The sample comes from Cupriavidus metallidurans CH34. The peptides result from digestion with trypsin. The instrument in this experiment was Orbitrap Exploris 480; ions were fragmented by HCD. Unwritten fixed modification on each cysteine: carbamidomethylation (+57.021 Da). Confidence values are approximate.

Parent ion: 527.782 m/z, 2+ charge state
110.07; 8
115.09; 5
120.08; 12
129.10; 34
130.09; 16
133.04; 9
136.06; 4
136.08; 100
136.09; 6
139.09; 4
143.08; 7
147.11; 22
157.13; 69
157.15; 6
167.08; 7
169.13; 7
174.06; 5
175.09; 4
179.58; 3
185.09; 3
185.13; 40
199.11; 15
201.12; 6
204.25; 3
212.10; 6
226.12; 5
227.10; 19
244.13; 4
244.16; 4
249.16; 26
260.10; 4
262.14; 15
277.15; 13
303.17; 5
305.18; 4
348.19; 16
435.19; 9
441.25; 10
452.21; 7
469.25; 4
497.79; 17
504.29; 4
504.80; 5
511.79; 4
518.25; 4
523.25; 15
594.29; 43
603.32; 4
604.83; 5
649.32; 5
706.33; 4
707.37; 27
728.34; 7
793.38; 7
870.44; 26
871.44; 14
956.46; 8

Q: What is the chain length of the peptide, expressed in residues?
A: Number of residues: 9.

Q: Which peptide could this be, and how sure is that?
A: ALYLAAW(kyn)DK
P(correct): 0.90
Alternatives: none

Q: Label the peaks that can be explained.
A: {"int AA-CO": 115.09, "y(1)-H2O": 129.10, "y(1)-NH3": 130.09, "Imm-Y": 136.08, "int AA": 143.08, "y(1)": 147.11, "a(2)": 157.13, "b(2)": 185.13, "y(2)-H2O": 244.13, "int LY-CO": 249.16, "y(2)": 262.14, "int LY": 277.15, "b(3)": 348.19, "y(3)-NH3": 435.19, "y(3)": 452.21, "y(4)": 523.25, "y(5)": 594.29, "y(6)": 707.37, "y(7)": 870.44}